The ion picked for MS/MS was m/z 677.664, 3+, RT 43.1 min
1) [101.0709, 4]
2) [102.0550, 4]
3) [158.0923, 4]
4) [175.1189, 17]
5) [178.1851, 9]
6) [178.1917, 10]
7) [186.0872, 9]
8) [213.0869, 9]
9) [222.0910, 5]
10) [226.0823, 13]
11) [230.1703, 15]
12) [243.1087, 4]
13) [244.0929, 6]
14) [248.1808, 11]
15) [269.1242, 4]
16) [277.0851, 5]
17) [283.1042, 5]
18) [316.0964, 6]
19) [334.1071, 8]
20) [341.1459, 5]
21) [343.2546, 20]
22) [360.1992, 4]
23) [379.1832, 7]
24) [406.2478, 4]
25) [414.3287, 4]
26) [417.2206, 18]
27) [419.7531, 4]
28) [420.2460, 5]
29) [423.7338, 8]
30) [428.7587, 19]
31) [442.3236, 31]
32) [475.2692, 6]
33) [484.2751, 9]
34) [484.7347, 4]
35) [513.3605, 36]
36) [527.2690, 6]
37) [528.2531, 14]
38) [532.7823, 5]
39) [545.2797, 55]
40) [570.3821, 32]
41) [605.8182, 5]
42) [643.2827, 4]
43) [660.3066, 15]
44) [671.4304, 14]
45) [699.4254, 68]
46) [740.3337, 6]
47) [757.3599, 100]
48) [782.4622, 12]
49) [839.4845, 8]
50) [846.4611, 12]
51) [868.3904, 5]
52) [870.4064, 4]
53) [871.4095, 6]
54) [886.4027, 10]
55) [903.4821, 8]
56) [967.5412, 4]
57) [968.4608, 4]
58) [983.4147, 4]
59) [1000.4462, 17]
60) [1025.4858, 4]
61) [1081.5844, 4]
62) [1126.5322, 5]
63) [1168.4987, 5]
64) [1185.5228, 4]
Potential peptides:
- (+229.16)-LVAGEM(+15.99)GQNEPDQGGQR (very strong)
PTMs: a TMT 6/10/11-plex tag on the N-terminus and oxidation on M6
Molecular formula: C79[13C]4H136N25[15N]O31S
Monoisotopic mass: 2029.9690 Da
Share of listed intensity explained: 82%
Cleavages seen: 15 of 16
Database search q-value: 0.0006
Protein's organism: Homo sapiens
Order not fixed by the main ion series: G15-Q16
Matched peaks:
- 175.1189: y1
- 360.1992: y3
- 417.2206: y4
- 545.2797: y5
- 660.3066: y6
- 757.3599: y7
- 379.1832: y7^2
- 886.4027: y8
- 1000.4462: y9
- 1185.5228: y11
- 343.2546: b1
- 442.3236: b2
- 513.3605: b3
- 570.3821: b4
- 699.4254: b5
- 846.4611: b6
- 903.4821: b7
- 158.0923: y1-NH3
- 528.2531: y5-NH3
- 643.2827: y6-NH3
- 740.3337: y7-NH3
- 868.3904: y8-H2O
- 983.4147: y9-NH3
- 1168.4987: y11-NH3
- 782.4622: b6-CH4SO
- 839.4845: b7-CH4SO
- 967.5412: b8-CH4SO
- 1081.5844: b9-CH4SO
- 414.3287: a2
- 671.4304: a5
- 186.0872: internal-GQ
- 213.0869: internal-PD
- 226.0823: internal-NE-H2O
- 243.1087: internal-QN
- 244.0929: internal-NE
- 277.0851: internal-EM(+15.99)
- 316.0964: internal-GEM(+15.99)-H2O
- 334.1071: internal-GEM(+15.99)
- 341.1459: internal-NEP
- 101.0709: immonium Q
- 102.0550: immonium E
- 230.1703: whole tag

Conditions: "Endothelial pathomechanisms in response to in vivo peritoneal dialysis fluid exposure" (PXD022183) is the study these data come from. Taxonomy: Homo sapiens. Micro-dissected arteriolar rings lysed in urea/thiourea/CHAPS buffer, FASP tryptic digestion, TMT 10-plex labelling, pooled, high-pH reverse-phase offline fractionation, low-pH nano-LC-MS/MS with data-dependent top-15 HCD on Orbitrap. Digestion was done with trypsin. Instrument: Q Exactive, HCD.